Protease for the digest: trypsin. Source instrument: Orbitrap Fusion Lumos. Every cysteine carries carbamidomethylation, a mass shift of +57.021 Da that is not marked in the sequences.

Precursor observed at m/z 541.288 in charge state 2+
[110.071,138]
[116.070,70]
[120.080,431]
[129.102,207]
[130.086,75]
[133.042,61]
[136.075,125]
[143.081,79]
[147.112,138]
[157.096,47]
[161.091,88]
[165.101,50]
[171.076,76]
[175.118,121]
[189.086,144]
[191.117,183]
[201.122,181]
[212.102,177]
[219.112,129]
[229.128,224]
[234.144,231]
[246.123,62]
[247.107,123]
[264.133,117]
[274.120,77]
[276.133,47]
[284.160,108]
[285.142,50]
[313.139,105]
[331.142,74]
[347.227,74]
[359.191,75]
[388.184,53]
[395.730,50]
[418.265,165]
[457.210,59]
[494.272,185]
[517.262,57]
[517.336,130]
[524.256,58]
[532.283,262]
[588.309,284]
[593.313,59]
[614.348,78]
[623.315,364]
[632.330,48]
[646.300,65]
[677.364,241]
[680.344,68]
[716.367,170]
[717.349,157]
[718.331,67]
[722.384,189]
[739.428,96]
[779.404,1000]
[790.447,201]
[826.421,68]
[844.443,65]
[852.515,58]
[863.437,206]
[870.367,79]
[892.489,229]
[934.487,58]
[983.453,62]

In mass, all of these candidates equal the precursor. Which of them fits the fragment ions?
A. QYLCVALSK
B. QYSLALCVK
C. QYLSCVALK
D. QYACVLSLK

Choice A, QYLCVALSK. A count of matched b and y ions gives 8 for A, 3 for B, 4 for C and 4 for D.

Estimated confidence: 99%
Interpreted peaks: 147.112 is y(1), 234.144 is y(2), 347.227 is y(3), 418.265 is y(4), 517.336 is y(5), 677.364 is y(6), 790.447 is y(7), 395.730 is y(7)++, 129.102 is y(1)-H2O, 130.086 is y(1)-NH3, 201.122 is y(4)-NH3++, 274.120 is b(2)-H2O, 388.184 is b(3)-NH3, 646.300 is b(5)-H2O, 717.349 is b(6)-H2O, 718.331 is b(6)-NH3, 264.133 is a(2), 532.283 is prec-H2O++, 331.142 is internal CVA, 133.042 is imm. C(cam), 136.075 is imm. Y